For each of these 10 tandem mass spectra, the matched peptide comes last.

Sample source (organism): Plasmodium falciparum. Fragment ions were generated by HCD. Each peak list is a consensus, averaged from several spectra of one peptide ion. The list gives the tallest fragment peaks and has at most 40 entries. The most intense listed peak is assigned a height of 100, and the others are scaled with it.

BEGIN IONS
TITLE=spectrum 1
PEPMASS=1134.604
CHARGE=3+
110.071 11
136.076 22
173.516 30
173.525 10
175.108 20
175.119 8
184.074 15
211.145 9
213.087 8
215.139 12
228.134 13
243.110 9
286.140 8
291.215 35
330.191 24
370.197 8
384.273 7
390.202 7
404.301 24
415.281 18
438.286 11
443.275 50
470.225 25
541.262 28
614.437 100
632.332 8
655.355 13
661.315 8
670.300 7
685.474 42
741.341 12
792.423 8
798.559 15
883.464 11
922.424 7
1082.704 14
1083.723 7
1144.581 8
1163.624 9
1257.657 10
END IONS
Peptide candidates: {"[+144.1021]-ANIPDLDNFINQTTSSC[+57.0215]GNLGNLLAPLLK[+144.1021]": "very likely"}
Residues whose order the peaks leave open: A1-N2, P4-D5, L6-D7, N8-F9, N11-L20, G21-L23, P26-L27
Explained peaks: 211.145 int. IP, 213.087 int. PD, 228.134 int. NI, 243.110 int. NQ, 291.215 y1, 330.191 b2, 404.301 y2, 415.281 a3, 443.275 b3, 614.437 y4, 655.355 b5, 685.474 y5, 798.559 y6, 883.464 b7, 1082.704 y9, 1083.723 y9 M+1, 1144.581 b9, 1257.657 b10

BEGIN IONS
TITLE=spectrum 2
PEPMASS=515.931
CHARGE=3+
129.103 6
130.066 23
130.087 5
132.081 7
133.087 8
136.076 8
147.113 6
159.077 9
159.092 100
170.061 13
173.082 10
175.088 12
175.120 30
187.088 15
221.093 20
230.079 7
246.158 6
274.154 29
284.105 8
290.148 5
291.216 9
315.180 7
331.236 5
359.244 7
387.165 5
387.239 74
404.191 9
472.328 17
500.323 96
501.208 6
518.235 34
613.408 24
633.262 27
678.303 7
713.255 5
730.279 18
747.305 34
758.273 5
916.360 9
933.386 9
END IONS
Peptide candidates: {"[+144.1021]-EIIIWNDNNDR": "near certain"}
Residues whose order the peaks leave open: none
Explained peaks: 159.092 imm W, 175.120 y1, 230.079 int. ND, 246.158 a1, 274.154 b1, 290.148 y2, 359.244 a2, 387.165 y3-NH3, 387.239 b2, 404.191 y3, 472.328 a3, 500.323 b3, 501.208 y4-NH3, 518.235 y4, 613.408 b4, 633.262 y5, 730.279 y6-NH3, 747.305 y6, 916.360 y7-NH3, 933.386 y7

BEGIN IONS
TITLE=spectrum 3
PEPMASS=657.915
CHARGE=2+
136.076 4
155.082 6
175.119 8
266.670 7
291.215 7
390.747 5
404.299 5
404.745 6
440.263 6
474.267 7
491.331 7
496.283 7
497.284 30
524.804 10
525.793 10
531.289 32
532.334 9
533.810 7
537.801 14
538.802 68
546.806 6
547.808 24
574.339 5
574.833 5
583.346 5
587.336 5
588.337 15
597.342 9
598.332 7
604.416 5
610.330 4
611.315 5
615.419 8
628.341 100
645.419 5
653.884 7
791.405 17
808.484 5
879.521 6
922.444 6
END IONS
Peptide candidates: {"[+144.1021]-DAGPLLISLK[+144.1021]": "very likely"}
Residues whose order the peaks leave open: D1-L5
Explained peaks: 291.215 y1, 404.299 y2, 491.331 y3, 598.332 b5, 604.416 y4

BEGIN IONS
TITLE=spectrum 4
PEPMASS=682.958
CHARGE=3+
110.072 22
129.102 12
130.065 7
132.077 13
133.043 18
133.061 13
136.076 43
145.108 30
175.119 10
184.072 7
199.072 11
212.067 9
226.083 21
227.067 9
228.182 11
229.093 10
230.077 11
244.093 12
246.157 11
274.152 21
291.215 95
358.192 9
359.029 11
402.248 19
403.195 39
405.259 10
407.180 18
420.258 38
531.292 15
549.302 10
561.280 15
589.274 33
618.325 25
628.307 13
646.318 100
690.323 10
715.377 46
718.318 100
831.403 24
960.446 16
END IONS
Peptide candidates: {"[+144.1021]-EEWEIENC[+57.0215]PS[+79.9663]EEK[+144.1021]": "near certain"}
Residues whose order the peaks leave open: N7-C8, P9-S10
Explained peaks: 133.043 imm C(cam), 145.108 intact tag, 226.083 int. EN-H2O, 244.093 int. EN, 246.157 a1, 274.152 b1, 291.215 y1, 358.192 y5-H3PO4²⁺, 402.248 y2-H2O, 403.195 b2, 407.180 y5²⁺, 420.258 y2, 531.292 y3-H2O, 549.302 y3, 561.280 a3, 589.274 b3, 618.325 y4-H3PO4, 690.323 a4, 715.377 y5-H3PO4, 718.318 b4, 831.403 b5, 960.446 b6

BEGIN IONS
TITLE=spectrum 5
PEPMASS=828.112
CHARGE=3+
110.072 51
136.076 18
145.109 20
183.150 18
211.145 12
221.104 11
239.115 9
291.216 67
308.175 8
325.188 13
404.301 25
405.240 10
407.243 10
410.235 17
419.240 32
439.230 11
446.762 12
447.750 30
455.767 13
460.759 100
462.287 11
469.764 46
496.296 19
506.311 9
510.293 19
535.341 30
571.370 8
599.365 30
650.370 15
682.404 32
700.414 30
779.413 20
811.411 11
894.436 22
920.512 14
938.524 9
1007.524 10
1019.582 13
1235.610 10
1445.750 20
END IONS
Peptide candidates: {"[+144.1021]-GGINITHTVPLNNLDEDMIK[+144.1021]": "near certain"}
Residues whose order the peaks leave open: G1-I5, P10-L11
Explained peaks: 110.072 imm H, 145.109 intact tag, 183.150 int. PL-CO, 211.145 int. PL, 221.104 int. TH-H2O, 239.115 int. TH, 291.216 y1, 325.188 int. PLN, 404.301 y2, 410.235 b7-H2O²⁺, 419.240 b7²⁺, 439.230 int. THTV, 460.759 b8-H2O²⁺, 469.764 b8²⁺, 510.293 b9-H2O²⁺, 535.341 y3, 571.370 a5, 599.365 b5, 650.370 y4, 682.404 b6-H2O, 700.414 b6, 779.413 y5, 894.436 y6, 920.512 b8-H2O, 938.524 b8, 1007.524 y7, 1019.582 b9-H2O, 1235.610 y9, 1445.750 y11

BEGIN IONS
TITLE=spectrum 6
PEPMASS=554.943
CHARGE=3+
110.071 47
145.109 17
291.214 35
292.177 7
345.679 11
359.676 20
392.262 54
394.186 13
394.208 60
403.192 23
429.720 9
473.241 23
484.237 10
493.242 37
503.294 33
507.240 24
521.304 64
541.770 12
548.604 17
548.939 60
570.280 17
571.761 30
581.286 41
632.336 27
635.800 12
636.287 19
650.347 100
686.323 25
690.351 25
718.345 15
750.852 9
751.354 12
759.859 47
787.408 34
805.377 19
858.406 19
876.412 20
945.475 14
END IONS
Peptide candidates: {"[+144.1021]-FTMGHSAHEETK[+144.1021]": "near certain"}
Residues whose order the peaks leave open: none
Explained peaks: 110.071 imm H, 145.109 intact tag, 291.214 y1, 292.177 b1, 359.676 b5²⁺, 392.262 y2, 394.186 b6-H2O²⁺, 394.208 y5²⁺, 403.192 b6²⁺, 429.720 y6²⁺, 473.241 y7²⁺, 503.294 y3-H2O, 507.240 b8²⁺, 521.304 y3, 541.770 y8²⁺, 548.939 precursor-H2O³⁺, 570.280 y9²⁺, 571.761 b9²⁺, 581.286 b4, 632.336 y4-H2O, 635.800 y10²⁺, 636.287 b10²⁺, 650.347 y4, 686.323 y11²⁺, 690.351 a5, 718.345 b5, 787.408 y5, 805.377 b6, 858.406 b7-H2O, 876.412 b7, 945.475 y7

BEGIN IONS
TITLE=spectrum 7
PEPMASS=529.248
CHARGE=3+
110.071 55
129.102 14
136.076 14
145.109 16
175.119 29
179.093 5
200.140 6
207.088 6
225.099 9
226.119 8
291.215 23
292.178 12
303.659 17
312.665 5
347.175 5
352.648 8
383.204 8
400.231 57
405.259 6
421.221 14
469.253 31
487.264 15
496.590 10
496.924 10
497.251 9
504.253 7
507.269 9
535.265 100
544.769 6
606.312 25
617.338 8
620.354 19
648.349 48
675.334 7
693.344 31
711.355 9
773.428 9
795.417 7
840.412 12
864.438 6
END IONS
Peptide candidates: {"[+144.1021]-FENIFSHS[+79.9663]PQR": "near certain"}
Residues whose order the peaks leave open: H7-S8, P9-Q10
Explained peaks: 110.071 imm H, 145.109 intact tag, 175.119 y1, 207.088 int. SH-H2O, 225.099 int. SH, 226.119 int. PQ, 292.178 b1, 303.659 y5-H3PO4²⁺, 347.175 y6-H3PO4²⁺, 352.648 y5²⁺, 383.204 y3-NH3, 400.231 y3, 421.221 b2, 469.253 y4-H3PO4, 496.590 precursor-H3PO4³⁺, 496.924 precursor-H3PO4³⁺ M+1, 497.251 precursor-H3PO4³⁺ M+2, 504.253 int. ENIF, 507.269 a3, 535.265 b3, 544.769 b8-H3PO4²⁺, 606.312 y5-H3PO4, 620.354 a4, 648.349 b4, 693.344 y6-H3PO4, 795.417 b5, 840.412 y7-H3PO4, 864.438 b6-H2O

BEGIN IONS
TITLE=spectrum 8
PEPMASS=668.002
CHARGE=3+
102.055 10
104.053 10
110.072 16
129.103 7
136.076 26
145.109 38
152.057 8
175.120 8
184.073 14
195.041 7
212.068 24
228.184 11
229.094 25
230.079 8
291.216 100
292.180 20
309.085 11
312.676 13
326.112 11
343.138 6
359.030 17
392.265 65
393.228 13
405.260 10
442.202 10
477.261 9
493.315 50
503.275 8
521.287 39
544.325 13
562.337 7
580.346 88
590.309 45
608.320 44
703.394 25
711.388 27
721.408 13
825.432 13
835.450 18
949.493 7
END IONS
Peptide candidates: {"[+144.1021]-FTQSLNNNNNMSTTK[+144.1021]": "near certain"}
Residues whose order the peaks leave open: none
Explained peaks: 104.053 imm M, 145.109 intact tag, 229.094 int. NN, 291.216 y1, 292.180 b1, 343.138 int. NNN, 392.265 y2, 393.228 b2, 493.315 y3, 503.275 b3-H2O, 521.287 b3, 562.337 y4-H2O, 580.346 y4, 590.309 b4-H2O, 608.320 b4, 703.394 b5-H2O, 711.388 y5, 721.408 b5, 825.432 y6, 835.450 b6, 949.493 b7

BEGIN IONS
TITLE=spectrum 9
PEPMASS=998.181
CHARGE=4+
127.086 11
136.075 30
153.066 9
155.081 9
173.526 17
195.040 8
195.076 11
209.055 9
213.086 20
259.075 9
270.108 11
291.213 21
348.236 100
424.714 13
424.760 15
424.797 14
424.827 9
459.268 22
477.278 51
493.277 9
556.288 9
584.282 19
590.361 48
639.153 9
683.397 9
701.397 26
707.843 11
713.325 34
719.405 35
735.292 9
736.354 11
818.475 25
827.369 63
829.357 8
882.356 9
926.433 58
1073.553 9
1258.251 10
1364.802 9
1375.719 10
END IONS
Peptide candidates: {"[+144.1021]-EYFENVQEM[+15.9949]DVNNEENYIGPDEGS[+79.9663]EVELEGK[+144.1021]": "very likely"}
Residues whose order the peaks leave open: E1-F3, Q7-E25
Explained peaks: 127.086 int. GP-CO, 136.075 imm Y, 155.081 int. GP, 213.086 int. PD, 270.108 int. GPD, 291.213 y1, 348.236 y2, 459.268 y3-H2O, 477.278 y3, 556.288 a3, 584.282 b3, 590.361 y4, 701.397 y5-H2O, 707.843 y12-H3PO4²⁺, 713.325 b4, 719.405 y5, 736.354 y13-H3PO4²⁺, 818.475 y6, 827.369 b5, 926.433 b6, 1073.553 y9-H3PO4

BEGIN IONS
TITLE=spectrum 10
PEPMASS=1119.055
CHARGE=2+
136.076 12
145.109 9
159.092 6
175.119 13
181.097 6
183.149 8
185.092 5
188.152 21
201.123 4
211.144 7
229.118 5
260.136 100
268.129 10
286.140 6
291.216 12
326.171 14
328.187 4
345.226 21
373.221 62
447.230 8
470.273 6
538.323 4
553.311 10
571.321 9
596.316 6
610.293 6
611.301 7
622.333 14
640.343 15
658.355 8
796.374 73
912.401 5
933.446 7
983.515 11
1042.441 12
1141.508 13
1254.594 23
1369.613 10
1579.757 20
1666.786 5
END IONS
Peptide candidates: {"[+144.1021]-DLPTSPIDLVMDWYSANR": "near certain"}
Residues whose order the peaks leave open: P6-I7, M11-D12, S15-N17
Explained peaks: 136.076 imm Y, 145.109 intact tag, 159.092 imm W, 175.119 y1, 183.149 int. LP-CO, 185.092 int. SP, 201.123 int. ID-CO, 211.144 int. LP, 229.118 int. ID, 260.136 b1, 268.129 int. PTS-H2O, 286.140 int. PTS, 326.171 int. PID, 328.187 int. DLV, 345.226 a2, 373.221 b2, 447.230 y4, 470.273 b3, 538.323 int. PIDLV, 553.311 b4-H2O, 571.321 b4, 610.293 y5, 611.301 int. PTSPID, 640.343 b5-H2O, 658.355 b5, 796.374 y6, 983.515 b8, 1042.441 y8, 1141.508 y9, 1254.594 y10, 1369.613 y11, 1579.757 y13, 1666.786 y14